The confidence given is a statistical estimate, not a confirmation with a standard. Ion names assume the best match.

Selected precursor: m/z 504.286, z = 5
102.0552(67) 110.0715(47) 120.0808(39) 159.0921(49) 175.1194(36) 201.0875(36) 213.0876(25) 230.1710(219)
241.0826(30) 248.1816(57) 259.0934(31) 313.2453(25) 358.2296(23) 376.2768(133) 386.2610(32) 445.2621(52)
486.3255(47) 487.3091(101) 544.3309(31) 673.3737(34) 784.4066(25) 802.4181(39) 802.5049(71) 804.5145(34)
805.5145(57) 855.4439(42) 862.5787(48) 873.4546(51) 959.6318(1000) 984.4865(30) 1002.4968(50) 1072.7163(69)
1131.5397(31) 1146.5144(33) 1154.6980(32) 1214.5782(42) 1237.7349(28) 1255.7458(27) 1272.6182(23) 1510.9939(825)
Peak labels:
102.0552	a1
201.0875	int EA
230.1710	intact tag
241.0826	int EE-H2O
259.0934	int EE
376.2768	y1
487.3091	y2-H2O
544.3309	b3
673.3737	b4
784.4066	b5-H2O
802.4181	b5
855.4439	b6-H2O
862.5787	y3
873.4546	b6
959.6318	y4
984.4865	b7-H2O
1002.4968	b7
1072.7163	y5
1131.5397	b8
1214.5782	b9-H2O
Top hit: EGK[+229.1629]EEAEETNVLPK[+229.1629]EK[+229.1629], high
Chemical formula: C101[13C]12H188N23[15N]3O37; Theoretical neutral mass: 2516.3942 Da; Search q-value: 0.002; Organism: Homo sapiens; Order not fixed by the main ion series: E1-K3, T9-V11, K14-E15

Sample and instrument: Sample species: Homo sapiens. Sample details: strain: iPSC line with NKX2-1 GFP and SFTPC tdTomato reporters; material: iPSC-derived alveolar epithelial type 2 cells; genotype: doxycycline-inducible KRAS G12D in AAVS1; extract: whole proteome; tmt mix: doxycycline vs vehicle. Digestion of the proteins employed trypsin. Source instrument: Q Exactive HF-X. These are deconvoluted peaks, so an ion of higher charge, the precursor included, can appear at its 1+ m/z.